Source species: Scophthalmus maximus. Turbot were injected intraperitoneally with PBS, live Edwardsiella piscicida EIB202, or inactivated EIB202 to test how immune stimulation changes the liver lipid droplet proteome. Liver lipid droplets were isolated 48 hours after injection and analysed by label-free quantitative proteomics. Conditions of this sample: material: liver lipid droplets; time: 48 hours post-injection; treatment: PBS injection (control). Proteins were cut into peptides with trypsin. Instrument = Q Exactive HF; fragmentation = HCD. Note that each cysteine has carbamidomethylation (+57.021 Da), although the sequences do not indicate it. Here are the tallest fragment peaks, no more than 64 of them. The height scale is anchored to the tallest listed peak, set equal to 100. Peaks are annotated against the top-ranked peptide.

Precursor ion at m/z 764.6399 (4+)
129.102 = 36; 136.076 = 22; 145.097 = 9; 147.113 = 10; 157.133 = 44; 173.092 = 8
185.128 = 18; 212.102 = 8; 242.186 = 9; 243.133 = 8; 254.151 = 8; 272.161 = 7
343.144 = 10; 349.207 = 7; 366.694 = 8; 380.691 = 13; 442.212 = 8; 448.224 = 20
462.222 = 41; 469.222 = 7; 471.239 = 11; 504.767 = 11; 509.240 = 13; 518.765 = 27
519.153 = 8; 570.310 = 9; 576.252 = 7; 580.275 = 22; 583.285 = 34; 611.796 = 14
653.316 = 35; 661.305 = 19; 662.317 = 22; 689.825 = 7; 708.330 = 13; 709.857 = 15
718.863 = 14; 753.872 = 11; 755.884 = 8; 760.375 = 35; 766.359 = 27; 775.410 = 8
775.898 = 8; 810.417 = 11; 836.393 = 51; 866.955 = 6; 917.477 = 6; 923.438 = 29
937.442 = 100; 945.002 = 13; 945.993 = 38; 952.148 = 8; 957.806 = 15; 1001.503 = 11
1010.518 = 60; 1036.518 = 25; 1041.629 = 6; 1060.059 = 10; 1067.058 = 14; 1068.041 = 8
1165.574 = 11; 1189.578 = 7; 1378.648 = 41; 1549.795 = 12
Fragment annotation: 129.102 is y1-H2O; 136.076 is imm(Y); 145.097 is internal TA-CO; 147.113 is y1; 157.133 is a2; 173.092 is internal TA; 185.128 is b2; 212.102 is internal PN; 242.186 is internal LK; 243.133 is internal LE; 254.151 is b3-H2O; 272.161 is b3; 343.144 is internal PNM; 349.207 is y3; 380.691 is b7^2; 442.212 is internal PNMV; 462.222 is b8^2; 469.222 is y9^2; 471.239 is internal KPNM; 509.240 is y4; 518.765 is b9^2; 580.275 is y5; 583.285 is b10^2; 611.796 is b11^2; 653.316 is b12-H2O^2; 661.305 is b6; 662.317 is b12^2; 689.825 is y13^2; 708.330 is y6; 709.857 is b13-H2O^2; 718.863 is b13^2; 753.872 is y14^2; 760.375 is b7; 775.410 is b14^2; 810.417 is y15^2; 836.393 is y8; 866.955 is y16^2; 917.477 is y17^2; 923.438 is b8; 937.442 is y9; 945.002 is b17^2; 945.993 is y18^2; 957.806 is y26^3; 1001.503 is b18-H2O^2; 1010.518 is b18^2; 1036.518 is b9; 1060.059 is b19^2; 1067.058 is y20^2; 1165.574 is b10; 1378.648 is y13; 1549.795 is b14
Plausible peptides:
  ALSDHHVYLEGTLLKPNMVTAGQACTTK	very high, 99%
Formula: C132H215N37O42S2
Calculated mass: 3054.5267 Da
Intensity explained: 88%
Neutral mass: 3054.530 Da